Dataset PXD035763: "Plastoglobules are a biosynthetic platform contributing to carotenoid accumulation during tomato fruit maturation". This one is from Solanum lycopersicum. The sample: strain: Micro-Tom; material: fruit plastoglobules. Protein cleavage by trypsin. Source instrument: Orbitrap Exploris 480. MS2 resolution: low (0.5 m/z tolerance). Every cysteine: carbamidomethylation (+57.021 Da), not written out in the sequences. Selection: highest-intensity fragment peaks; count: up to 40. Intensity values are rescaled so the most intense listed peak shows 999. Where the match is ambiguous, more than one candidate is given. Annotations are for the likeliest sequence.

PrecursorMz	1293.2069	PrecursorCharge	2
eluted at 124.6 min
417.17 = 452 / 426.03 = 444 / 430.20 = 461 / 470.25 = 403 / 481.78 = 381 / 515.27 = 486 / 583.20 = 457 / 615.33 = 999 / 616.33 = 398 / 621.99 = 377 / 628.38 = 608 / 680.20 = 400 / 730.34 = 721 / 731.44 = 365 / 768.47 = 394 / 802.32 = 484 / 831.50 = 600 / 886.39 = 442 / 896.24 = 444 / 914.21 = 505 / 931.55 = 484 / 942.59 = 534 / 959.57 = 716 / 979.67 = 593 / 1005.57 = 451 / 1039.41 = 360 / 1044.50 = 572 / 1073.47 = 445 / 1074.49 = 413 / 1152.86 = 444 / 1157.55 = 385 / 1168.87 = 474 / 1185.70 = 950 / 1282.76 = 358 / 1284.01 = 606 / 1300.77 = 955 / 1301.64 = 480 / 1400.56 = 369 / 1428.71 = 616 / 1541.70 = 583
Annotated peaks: [(430.20, "y4"), (615.33, "y6 +GQ"), (730.34, "y7 +D"), (831.50, "y8 +T"), (959.57, "y9 +Q"), (1185.70, "y11 +IL"), (1300.77, "y12 +D"), (1428.71, "y13 +K"), (1541.70, "y14 +L"), (979.67, "y18^2"), (515.27, "b5"), (628.38, "b6 +I"), (802.32, "b8 +SS"), (931.55, "b9 +E"), (1044.50, "b10 +I"), (1157.55, "b11 +L"), (1400.56, "b13 +KD"), (1284.01, "prec-H2O^2"), (616.33, "y6 isotope"), (731.44, "y7 isotope"), (1301.64, "y12 isotope")]
Proposed peptides:
#1 AITDNISSEILKDILQTDGQGLLK, almost certain
Calculated monoisotopic mass: 2584.3960 Da | Intensity explained: 60% | Bond coverage: 13 of 23 | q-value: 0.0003 | Order not shown by the fragments: A1-N5, G19-Q20, G21-K24